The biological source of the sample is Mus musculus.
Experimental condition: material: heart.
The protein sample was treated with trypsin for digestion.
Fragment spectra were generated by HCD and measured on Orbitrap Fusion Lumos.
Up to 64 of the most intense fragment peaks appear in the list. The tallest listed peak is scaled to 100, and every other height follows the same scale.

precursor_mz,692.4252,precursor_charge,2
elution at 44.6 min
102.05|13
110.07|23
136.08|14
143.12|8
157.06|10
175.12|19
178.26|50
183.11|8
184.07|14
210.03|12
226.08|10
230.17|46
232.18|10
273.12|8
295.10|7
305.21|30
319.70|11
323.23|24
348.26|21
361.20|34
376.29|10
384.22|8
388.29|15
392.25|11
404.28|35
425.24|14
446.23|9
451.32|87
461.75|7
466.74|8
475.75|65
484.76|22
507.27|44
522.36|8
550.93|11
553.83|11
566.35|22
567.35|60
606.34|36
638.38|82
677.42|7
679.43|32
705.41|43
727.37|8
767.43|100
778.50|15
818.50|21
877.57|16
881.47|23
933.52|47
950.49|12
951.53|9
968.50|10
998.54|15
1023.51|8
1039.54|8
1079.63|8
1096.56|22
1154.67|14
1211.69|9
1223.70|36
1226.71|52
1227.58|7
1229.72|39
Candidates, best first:
* (tmtpro)-SDVVLDK(tmtpro) (0.99)
Mods: a TMTpro tag on the N-terminus and a TMTpro tag on K7 | Calculated monoisotopic mass: 1382.8266 Da | Precursor error: +6.7 ppm | Order not fixed by the main ion series: none
Fragment assignments: {"305.21": "tag ion", "392.25": "b1", "451.32": "y1", "507.27": "b2", "566.35": "y2", "606.34": "b3", "677.42": "a4", "679.43": "y3", "705.41": "b4", "778.50": "y4", "818.50": "b5", "877.57": "y5", "933.52": "b6"}